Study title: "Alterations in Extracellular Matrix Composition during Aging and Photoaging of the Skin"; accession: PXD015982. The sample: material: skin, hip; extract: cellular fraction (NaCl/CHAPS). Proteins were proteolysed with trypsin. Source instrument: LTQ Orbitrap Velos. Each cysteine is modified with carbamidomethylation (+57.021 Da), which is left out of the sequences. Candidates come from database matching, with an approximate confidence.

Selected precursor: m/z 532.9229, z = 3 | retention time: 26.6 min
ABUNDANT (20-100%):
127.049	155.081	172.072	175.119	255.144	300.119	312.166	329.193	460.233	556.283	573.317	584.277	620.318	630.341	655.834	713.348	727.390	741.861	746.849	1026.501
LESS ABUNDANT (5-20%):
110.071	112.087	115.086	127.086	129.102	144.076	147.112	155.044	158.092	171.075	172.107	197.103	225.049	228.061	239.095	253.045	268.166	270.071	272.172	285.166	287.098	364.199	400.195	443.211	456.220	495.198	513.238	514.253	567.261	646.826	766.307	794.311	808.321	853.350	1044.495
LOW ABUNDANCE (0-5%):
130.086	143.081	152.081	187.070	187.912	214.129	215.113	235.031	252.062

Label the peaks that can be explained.
y1 at 175.12; y2 at 272.17; y3 at 329.19; y4 at 460.23; y5 at 573.32; y6 at 630.34; y7 at 727.39; y7++ at 364.20; y10 at 1026.50; y12++ at 620.32; y13++ at 655.83; y14++ at 713.35; y15++ at 741.86; b2 at 172.07; b3 at 287.10; y1-NH3 at 158.09; y2-NH3 at 255.14; y3-NH3 at 312.17; y4-NH3 at 443.21; y13-H2O++ at 646.83; b2-NH3 at 155.04; b3-NH3 at 270.07; b9-NH3 at 853.35; a2 at 144.08; int. PG-CO at 127.09; int. P[Oxidation]G-CO at 143.08; int. PG at 155.08; int. P[Oxidation]G at 171.08; int. DA at 187.07; int. GR at 214.13; int. PGL at 268.17; int. AGR at 285.17; int. P[Oxidation]GE at 300.12; int. DAGR at 400.20; int. RP[Oxidation]GE at 456.22; immonium R-NH3 at 112.09

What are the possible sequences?
NGDAGRP[Oxidation]GEPGLMGPR
Match confidence: high, 99%
Alternatives: none

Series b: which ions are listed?
b2 and b3.

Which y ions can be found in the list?
y1, y2, y3, y4, y5, y6, y7, y10, y12, y13, y14 and y15.